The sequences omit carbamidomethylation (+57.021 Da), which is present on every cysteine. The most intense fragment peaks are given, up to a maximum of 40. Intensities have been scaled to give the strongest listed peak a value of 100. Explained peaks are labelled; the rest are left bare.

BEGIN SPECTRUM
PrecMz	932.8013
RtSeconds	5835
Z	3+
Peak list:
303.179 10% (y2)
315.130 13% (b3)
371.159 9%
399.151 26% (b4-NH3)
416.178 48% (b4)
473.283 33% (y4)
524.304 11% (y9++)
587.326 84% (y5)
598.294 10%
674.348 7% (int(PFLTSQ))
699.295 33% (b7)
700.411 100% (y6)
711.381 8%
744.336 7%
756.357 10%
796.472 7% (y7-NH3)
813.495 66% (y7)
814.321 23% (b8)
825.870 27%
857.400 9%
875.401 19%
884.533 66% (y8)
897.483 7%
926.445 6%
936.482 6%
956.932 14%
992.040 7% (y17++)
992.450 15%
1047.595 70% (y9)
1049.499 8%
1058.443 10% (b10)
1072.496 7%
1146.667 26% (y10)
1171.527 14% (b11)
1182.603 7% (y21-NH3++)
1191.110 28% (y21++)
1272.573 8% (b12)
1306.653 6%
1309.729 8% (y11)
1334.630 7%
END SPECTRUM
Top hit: GQETPGEDPFLTSQYVYALINGLQR
Confidence in the match: 0.99
Alternatives: none in contention
Modified residues: none
Molecular formula: C125H190N32O41
Error: +1.9 ppm
Matched intensity: 80%
Backbone bonds with an ion: 16 of 24
Precursor neutral mass: 2795.382 Da
Residues whose order the peaks leave open: G1-E3, P5-E7, P9-F10, S13-Q14, G22-L23, Q24-R25

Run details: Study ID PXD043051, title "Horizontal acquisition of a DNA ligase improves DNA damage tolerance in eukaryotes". The origin of the sample is Adineta vaga. The sample: material: whole animal soluble protein extract. The sample was digested using trypsin. For these measurements the instrument was timsTOF Pro.